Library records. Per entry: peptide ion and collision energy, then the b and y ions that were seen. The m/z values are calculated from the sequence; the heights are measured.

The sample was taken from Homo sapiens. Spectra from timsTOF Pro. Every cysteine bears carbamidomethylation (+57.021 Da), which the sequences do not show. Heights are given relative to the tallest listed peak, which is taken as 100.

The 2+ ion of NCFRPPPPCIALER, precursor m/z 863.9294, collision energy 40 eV
275.0808/45 [b2]
304.1616/48 [y2]
422.1493/8 [b3]
488.2827/38 [y4]
578.2504/100 [b4]
858.4502/34 [y7]
869.4087/15 [b7]
1052.5558/20 [y9]
1149.6085/18 [y10]
1310.6133/39 [b11]
1552.7399/37 [b13]

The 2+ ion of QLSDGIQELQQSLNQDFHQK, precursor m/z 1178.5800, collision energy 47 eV
275.1714/85 [y2]
412.2303/28 [y3]
559.2987/100 [y4]
674.3256/64 [y5]
871.4156/15 [b8]
916.4272/53 [y7]
984.4996/18 [b9]
1112.5582/78 [b10]
1116.5432/73 [y9]
1244.6018/41 [y10]

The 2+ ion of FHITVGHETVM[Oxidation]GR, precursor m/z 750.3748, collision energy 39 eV
232.1404/18 [y2]
285.1346/86 [b2]
379.1758/19 [y3]
398.2187/100 [b3]
478.2442/20 [y4]
499.2664/44 [b4]
579.2919/16 [y5]
598.3348/27 [b5]
655.3562/7 [b6]
708.3345/16 [y6]
792.4152/16 [b7]
845.3934/4 [y7]
902.4149/24 [y8]
921.4577/9 [b8]
1001.4833/12 [y9]
1102.5310/17 [y10]
1215.6150/7 [y11]

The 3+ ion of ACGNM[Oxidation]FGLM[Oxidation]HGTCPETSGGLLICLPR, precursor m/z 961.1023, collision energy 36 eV
272.1717/33 [y2]
385.2558/26 [y3]
403.1394/52 [b4]
543.3104/32 [y10++]
545.2864/100 [y4]
550.1748/44 [b5]
604.7359/52 [b11++]
655.2598/64 [b12++]
658.3556/26 [y12++]
658.3705/29 [y5]
697.2432/42 [b6]
706.8820/36 [y13++]
735.2751/45 [b13++]
754.2647/8 [b7]
771.4545/49 [y6]
786.8973/55 [y14++]
848.3228/30 [b15++]
867.3488/44 [b8]
898.8466/42 [b16++]
934.4613/38 [y17++]
941.5601/35 [y8]
942.3626/34 [b17++]
970.8734/62 [b18++]
998.5815/39 [y9]
1007.9790/18 [y18++]
1055.9261/9 [b20++]
1085.6135/16 [y10]
1093.0317/62 [y20++]
1112.4681/30 [b21++]
1166.5659/35 [y21++]
1169.0101/39 [b22++]
1186.6613/43 [y11]
1309.5122/31 [b12]
1325.6158/55 [y24++]

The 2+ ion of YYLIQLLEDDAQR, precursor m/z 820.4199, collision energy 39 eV
327.1339/42 [b2]
440.2180/87 [b3]
489.2416/51 [y4]
553.3021/59 [b4]
604.2686/42 [y5]
733.3111/96 [y6]
846.3952/28 [y7]
959.4792/100 [y8]
1087.5378/82 [y9]
1151.5983/14 [b9]
1200.6219/51 [y10]
1313.7059/61 [y11]

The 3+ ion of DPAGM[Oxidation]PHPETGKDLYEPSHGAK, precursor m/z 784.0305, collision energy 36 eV
284.1241/100 [b3]
488.1810/41 [b5]
596.3151/75 [y6]
675.2932/51 [b13++]
722.2927/97 [b7]
725.3577/100 [y7]
877.8881/60 [b16++]
888.4210/43 [y8]
931.9552/65 [y17++]

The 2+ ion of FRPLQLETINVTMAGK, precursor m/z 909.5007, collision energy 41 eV
204.1343/75 [y2]
275.1714/56 [y3]
304.1768/70 [b2]
406.2119/100 [y4]
507.2596/72 [y5]
606.3279/35 [y6]
642.3722/40 [b5]
720.3709/17 [y7]
755.4563/58 [b6]
833.4550/48 [y8]
884.4988/69 [b7]
1063.5452/39 [y10]
1098.6306/17 [b9]
1176.6293/41 [y11]
1212.6736/59 [b10]
1311.7419/8 [b11]
1412.7897/32 [b12]
1514.8247/37 [y14]
1543.8301/18 [b13]
1614.8672/17 [b14]

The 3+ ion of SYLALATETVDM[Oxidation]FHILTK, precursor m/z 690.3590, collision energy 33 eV
248.1605/57 [y2]
251.1026/76 [b2]
361.2445/100 [y3]
364.1867/66 [b3]
435.2238/47 [b4]
560.2970/11 [y9++]
610.8208/69 [y10++]
611.3875/55 [y5]
619.3450/67 [b6]
758.4559/35 [y6]
761.3845/91 [y13++]
817.9266/84 [y14++]
853.4451/12 [y15++]
1020.5183/61 [y8]
1049.5514/25 [b10]
1220.6344/47 [y10]

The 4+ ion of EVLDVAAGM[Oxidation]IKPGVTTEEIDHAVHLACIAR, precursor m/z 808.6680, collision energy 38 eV
229.1183/51 [b2]
342.2024/48 [b3]
457.2293/34 [b4]
556.2977/46 [b5]
572.3076/34 [b11++]
574.3113/51 [y10++]
590.3079/30 [y5]
627.3348/46 [b6]
688.3668/82 [y12++]
703.3920/20 [y6]
752.8881/100 [y13++]
799.9266/37 [b16++]
840.4509/48 [y7]
902.4288/40 [b9]
918.4571/41 [y16++]
939.5193/34 [y8]
996.5020/44 [y18++]
1045.0284/29 [y19++]
1109.0759/28 [y20++]
1262.6422/37 [y11]
1267.6464/40 [y23++]
1303.1649/34 [y24++]

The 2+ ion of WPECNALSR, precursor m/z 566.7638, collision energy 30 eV
284.1393/36 [b2]
375.2350/24 [y3]
413.1819/14 [b3]
446.2722/30 [y4]
560.3151/33 [y5]
720.3458/70 [y6]
849.3883/46 [y7]
946.4411/100 [y8]
958.4088/23 [b8]

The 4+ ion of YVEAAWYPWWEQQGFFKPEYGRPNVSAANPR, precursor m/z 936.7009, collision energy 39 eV
263.1390/45 [b2]
392.1816/51 [b3]
463.2187/49 [b4]
534.2559/100 [b5]
541.2967/35 [y10++]
651.3391/36 [y12++]
720.3351/30 [b6]
764.3868/31 [y14++]
828.4323/7 [y8]
828.4343/54 [y15++]
883.3985/58 [b7]
975.5027/32 [y17++]
1004.0134/50 [y18++]
1068.0427/43 [y19++]
1132.0720/33 [y20++]
1157.5415/31 [b18++]
1289.6329/23 [y22++]

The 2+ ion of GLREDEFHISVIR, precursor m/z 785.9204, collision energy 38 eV
327.2139/51 [b3]
387.2714/77 [y3]
474.3035/100 [y4]
571.2834/60 [b5]
587.3875/35 [y5]
700.3260/11 [b6]
724.4464/64 [y6]
847.3945/47 [b7]
871.5148/60 [y7]
984.4534/73 [b8]
1000.5574/33 [y8]
1244.6270/76 [y10]

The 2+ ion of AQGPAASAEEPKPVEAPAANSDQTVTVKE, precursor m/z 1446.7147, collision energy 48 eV
476.2715/43 [y4]
583.2834/68 [b7]
804.4462/72 [y7]
912.4058/93 [b10]
1137.5535/17 [b12]
1359.6750/100 [y13]